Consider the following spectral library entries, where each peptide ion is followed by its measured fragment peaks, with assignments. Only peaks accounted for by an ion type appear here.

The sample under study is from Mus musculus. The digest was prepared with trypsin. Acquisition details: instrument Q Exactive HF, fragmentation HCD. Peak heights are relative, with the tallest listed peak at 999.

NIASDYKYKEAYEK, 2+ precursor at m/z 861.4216
129.102 347 y1-18
147.113 177 y1
200.139 999 a2
228.133 512 b2
258.145 152 y2-18
299.173 204 b3
439.218 124 y3
483.219 152 b5-18
501.230 138 b5
510.257 97 y4
639.299 101 y5
747.855 284 y12(2+)
852.907 218 prec-17(2+)
930.459 191 y7
1058.548 188 y8
1221.619 180 y9
1283.627 104 b11
1336.648 124 y10
1423.673 202 y11
1424.668 225 y11 isotope
1494.716 453 y12
Probability: 99%

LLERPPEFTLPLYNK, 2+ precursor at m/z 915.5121
129.102 468 y1-18
130.087 84 y1-17
136.076 277 imm Y
147.113 137 y1
183.149 156 internal-LP-28
211.144 220 internal-LP
244.131 139 y2-17
261.155 408 y2
374.208 107 internal-PLY
424.219 370 y3
488.252 93 internal-PLYN
512.319 225 b4
533.293 78 b9-18(2+)
542.299 99 b9(2+)
617.331 112 y5-17
634.356 699 y5
638.855 94 b11-17(2+)
835.471 95 b7
907.003 97 prec-17(2+)
1065.568 93 b9-18
1083.581 268 b9
1168.673 395 a10
1196.667 999 b10
1301.692 78 y11-17
1318.700 142 y11
1378.805 212 a12
1406.807 374 b12
1541.882 152 a13
1569.870 261 b13
1683.918 87 b14
Probability: 99%

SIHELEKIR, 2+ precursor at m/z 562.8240
84.045 58 imm E-18
84.081 284 imm K-17
86.097 229 imm L/I
102.055 121 imm E
110.071 329 imm H
173.128 294 a2
175.119 227 y1
201.123 84 b2
267.108 121 internal-HE
320.171 125 b3-18
338.182 178 b3
416.300 83 y3
462.766 999 y7(2+)
467.227 106 b4
545.338 111 y4
658.424 305 y5
787.466 471 y6
924.524 204 y7
Probability: 99%

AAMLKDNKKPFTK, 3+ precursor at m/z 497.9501
104.053 211 imm M
115.087 268 a2
129.102 999 y1-18
130.086 218 y1-17
143.081 222 b2
147.112 215 y1
248.160 113 y2
274.121 109 b3
474.271 154 y4-18
492.283 383 y4
553.321 144 y9(2+)
609.863 227 y10(2+)
630.323 88 b6
666.376 93 y11-18(2+)
675.383 371 y11(2+)
977.543 118 y8
Probability: 99%

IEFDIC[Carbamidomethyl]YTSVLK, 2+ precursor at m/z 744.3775
120.081 386 imm F
129.102 300 y1-18
136.076 218 imm Y
147.112 139 y1
201.123 134 internal-DI-28
215.139 918 a2
229.117 67 internal-DI
243.134 999 b2
260.197 113 y2
263.102 87 internal-FD
446.299 118 y4
505.231 129 b4
547.346 145 y5
710.412 217 y6
870.438 554 y7
983.526 260 y8
1098.549 304 y9
1245.617 480 y10
1374.649 105 y11
Probability: 99%

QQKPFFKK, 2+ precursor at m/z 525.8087
84.045 44 imm Q-17
84.081 359 imm K-17
101.071 39 a1
129.102 999 y1-18
130.087 147 y1-17
147.113 251 y1
239.113 111 b2-18
240.098 37 b2-17
245.129 83 internal-PF
275.208 104 y2
276.170 98 internal-FK
392.196 82 internal-PFF
422.276 52 y3
443.751 169 b7-18(2+)
516.804 399 prec-18(2+)
517.299 403 prec-17(2+)
520.294 129 internal-KPFF
666.399 249 y5
758.400 85 b6-18
759.388 67 b6-17
794.487 72 y6
887.485 47 b7-17
Probability: 99%